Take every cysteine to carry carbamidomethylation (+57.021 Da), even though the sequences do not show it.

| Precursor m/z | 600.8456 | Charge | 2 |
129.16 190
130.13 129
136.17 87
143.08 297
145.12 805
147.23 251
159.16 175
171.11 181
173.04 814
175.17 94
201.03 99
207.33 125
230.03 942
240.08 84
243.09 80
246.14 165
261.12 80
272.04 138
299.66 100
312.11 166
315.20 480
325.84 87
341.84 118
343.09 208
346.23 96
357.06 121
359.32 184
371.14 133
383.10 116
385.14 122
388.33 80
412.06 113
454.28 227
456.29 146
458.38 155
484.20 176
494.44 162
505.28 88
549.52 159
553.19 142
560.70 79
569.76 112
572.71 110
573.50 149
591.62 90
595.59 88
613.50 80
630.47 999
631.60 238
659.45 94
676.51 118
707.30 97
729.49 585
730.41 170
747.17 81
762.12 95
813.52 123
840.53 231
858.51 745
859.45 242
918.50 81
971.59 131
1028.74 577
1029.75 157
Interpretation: TAGLEVGDVIVK
Certainty: 0.99
Other candidates: -
Mods: none
Theoretical neutral mass: 1199.6762 Da
Error: +0.4 ppm
Share of listed intensity explained: 64%
Cleavages seen: 10 of 11
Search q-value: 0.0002
Stretches of unproven order: T1-A2
Peak identities:
147.23: y1
246.14: y2
359.32: y3
458.38: y4
573.50: y5
630.47: y6
729.49: y7
858.51: y8
971.59: y9
1028.74: y10
173.04: b2
230.03: b3
343.09: b4
129.16: y1-H2O
613.50: y6-NH3
840.53: y8-H2O
454.28: b5-H2O
145.12: a2
315.20: a4
631.60: y6 iso1
730.41: y7 iso1
859.45: y8 iso1
1029.75: y10 iso1

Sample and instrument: The sample derives from Methylorubrum extorquens PA1. Sample details: strain: PA1; material: bacterial cells. The proteins were cleaved with trypsin. MS2 spectra: HCD, acquired on Orbitrap Fusion. Fragment tolerance: 0.5 m/z.